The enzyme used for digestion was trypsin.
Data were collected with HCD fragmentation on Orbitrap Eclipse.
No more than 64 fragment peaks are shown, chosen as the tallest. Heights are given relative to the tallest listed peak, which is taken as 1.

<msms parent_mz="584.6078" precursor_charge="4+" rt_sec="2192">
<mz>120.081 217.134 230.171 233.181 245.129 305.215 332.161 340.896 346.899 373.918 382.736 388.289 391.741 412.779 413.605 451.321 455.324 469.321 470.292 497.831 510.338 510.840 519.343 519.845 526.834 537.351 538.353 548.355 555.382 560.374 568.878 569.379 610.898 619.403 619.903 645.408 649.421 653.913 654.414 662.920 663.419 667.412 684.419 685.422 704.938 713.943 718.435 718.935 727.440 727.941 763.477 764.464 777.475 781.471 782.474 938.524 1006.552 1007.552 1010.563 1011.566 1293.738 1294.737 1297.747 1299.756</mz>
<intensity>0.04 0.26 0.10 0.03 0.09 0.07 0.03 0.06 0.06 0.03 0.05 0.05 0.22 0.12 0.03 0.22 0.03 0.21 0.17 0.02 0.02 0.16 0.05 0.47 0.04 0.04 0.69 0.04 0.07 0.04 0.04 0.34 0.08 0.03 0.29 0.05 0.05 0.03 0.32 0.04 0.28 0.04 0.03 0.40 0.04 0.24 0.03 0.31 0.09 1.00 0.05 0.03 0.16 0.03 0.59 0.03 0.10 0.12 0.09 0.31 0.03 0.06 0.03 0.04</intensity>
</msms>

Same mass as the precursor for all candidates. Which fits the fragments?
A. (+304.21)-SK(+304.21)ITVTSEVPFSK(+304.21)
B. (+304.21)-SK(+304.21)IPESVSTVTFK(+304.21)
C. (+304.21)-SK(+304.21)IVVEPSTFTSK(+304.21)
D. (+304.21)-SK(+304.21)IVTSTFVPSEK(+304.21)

(+304.21)-SK(+304.21)ITVTSEVPFSK(+304.21), labeled A.

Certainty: 0.99
Peak labels:
- b_8^2, 727.941
- y_2, 538.353
- y_4, 782.474
- b_4^2, 519.845
- y_3, 685.422
- b_5^2, 569.379
- b_7-18^2, 654.414
- b_8-18^2, 718.935
- b_6^2, 619.903
- b_7^2, 663.419
- int. PF-28, 217.134
- y_1, 451.321
- y_4^2, 391.741
- b_3^2, 469.321
- b_4-18^2, 510.840
- b_9^2, 777.475
- b_2^2, 412.779
- int. PF, 245.129
- b_6-18^2, 610.898
- cleaved tag, 305.215
- y_4-18^2, 382.736
- b_5-18^2, 560.374
- immonium F, 120.081
- y_3-18, 667.412
- int. PFS, 332.161
- y_4-18, 764.464